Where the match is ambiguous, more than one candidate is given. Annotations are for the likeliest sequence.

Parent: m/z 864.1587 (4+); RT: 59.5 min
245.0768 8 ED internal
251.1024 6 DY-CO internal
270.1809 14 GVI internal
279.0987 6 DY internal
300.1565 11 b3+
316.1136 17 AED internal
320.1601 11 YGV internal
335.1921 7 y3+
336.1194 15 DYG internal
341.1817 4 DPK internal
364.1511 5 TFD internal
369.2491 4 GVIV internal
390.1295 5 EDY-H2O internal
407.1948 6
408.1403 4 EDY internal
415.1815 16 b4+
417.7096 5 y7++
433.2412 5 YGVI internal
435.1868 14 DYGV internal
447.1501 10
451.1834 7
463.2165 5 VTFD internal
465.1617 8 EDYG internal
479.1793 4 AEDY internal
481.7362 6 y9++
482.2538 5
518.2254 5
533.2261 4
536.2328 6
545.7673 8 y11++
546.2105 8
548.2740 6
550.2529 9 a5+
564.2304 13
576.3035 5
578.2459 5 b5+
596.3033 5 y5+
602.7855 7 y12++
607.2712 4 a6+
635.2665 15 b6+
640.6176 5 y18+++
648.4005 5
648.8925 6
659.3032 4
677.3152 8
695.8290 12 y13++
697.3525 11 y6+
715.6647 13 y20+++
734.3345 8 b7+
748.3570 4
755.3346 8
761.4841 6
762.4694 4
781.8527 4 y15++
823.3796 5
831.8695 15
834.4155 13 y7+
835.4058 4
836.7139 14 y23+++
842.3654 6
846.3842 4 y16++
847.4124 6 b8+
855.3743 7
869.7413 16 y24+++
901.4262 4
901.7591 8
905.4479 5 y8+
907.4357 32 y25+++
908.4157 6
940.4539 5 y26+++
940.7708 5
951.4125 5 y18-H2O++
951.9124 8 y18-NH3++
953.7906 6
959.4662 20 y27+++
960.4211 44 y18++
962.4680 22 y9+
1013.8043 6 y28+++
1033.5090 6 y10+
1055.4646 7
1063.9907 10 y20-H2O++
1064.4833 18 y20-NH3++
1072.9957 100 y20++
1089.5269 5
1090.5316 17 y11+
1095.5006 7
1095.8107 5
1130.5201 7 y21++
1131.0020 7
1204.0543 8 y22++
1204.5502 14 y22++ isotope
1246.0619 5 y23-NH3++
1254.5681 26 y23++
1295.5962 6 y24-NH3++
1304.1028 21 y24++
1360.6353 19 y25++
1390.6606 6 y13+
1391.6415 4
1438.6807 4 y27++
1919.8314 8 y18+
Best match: VAEDYGVIVTFDPKPMEGDWNGAGAHTNFSTK
Certainty: 0.99
PTMs: none; Chemical formula: C154H225N39O50S; Monoisotopic mass: 3452.5983 Da; Mass error: +2.1 ppm; Cleavages seen: 23 of 31; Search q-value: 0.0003; Source protein: Glutamine synthetase (PSYICH_LOCUS2371, A0A9P0G9M5); Taxon: Psylliodes chrysocephalus; Observed mass: 3452.606 Da; Stretches of unproven order: V1-E3, P13-K14, P15-M16, G18-D19, N28-F29, S30-K32

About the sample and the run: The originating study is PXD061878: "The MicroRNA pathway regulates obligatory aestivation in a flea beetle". Species sampled: Psylliodes chrysocephalus. Conditions of this sample: material: whole body, adult females (pool of 4). Proteolytic enzyme: trypsin. The peptide ions were fragmented by HCD; the mass spectrometer was Q Exactive.